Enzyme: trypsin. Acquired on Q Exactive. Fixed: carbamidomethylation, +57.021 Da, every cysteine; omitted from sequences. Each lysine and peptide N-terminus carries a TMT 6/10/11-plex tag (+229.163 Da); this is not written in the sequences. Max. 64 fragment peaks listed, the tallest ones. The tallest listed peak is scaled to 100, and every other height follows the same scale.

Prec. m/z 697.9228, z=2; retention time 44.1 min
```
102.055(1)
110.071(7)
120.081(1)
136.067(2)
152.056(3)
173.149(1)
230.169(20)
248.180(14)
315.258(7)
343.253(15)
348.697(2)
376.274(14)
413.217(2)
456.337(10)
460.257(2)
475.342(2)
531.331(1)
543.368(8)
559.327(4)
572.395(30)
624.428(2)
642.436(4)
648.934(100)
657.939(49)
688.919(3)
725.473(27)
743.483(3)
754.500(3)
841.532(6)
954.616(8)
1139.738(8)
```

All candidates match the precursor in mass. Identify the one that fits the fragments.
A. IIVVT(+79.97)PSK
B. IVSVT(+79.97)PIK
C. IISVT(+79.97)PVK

Result: C, IISVT(+79.97)PVK.

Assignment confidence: secure, 99%
Identified fragments:
- y1, 376.274
- y2, 475.342
- y3, 572.395
- b1, 343.253
- b2, 456.337
- b3, 543.368
- b4, 642.436
- y5-H3PO4, 754.500
- y6-H3PO4, 841.532
- y7-H3PO4, 954.616
- b4-H2O, 624.428
- b5-H3PO4, 725.473
- a1, 315.258
- p-H3PO4²⁺, 648.934
- p-H2O²⁺, 688.919
- cleaved tag, 230.169